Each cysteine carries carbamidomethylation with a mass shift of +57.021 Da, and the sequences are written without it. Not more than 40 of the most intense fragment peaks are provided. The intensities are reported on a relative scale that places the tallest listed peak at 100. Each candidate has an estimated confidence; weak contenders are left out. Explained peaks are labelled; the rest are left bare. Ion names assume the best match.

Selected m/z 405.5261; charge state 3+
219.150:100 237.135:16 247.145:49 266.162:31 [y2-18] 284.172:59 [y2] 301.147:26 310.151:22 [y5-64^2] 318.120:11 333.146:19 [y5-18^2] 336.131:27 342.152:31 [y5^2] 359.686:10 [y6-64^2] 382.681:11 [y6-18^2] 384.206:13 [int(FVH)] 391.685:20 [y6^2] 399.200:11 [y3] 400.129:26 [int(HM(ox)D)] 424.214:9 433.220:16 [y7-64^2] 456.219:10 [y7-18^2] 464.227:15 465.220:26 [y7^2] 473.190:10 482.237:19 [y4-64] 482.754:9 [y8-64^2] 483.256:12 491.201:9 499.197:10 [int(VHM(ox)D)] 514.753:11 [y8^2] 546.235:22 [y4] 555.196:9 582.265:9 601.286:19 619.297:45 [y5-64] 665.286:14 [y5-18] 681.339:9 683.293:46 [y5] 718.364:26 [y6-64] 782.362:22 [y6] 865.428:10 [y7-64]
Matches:
- GEVFVHM(ox)DHK | 99%
PTMs: oxidation on M7 | Elemental formula: C53H79N15O16S | Explained intensity: 62% | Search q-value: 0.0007 | Protein's organism: Galleria mellonella

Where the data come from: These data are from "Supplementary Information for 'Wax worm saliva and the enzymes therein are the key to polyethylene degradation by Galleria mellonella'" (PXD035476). Taxonomy: Galleria mellonella. Sample details: material: saliva; time: larva; medium: beeswax. The peptides result from digestion with trypsin. Instrument of acquisition: Q Exactive HF.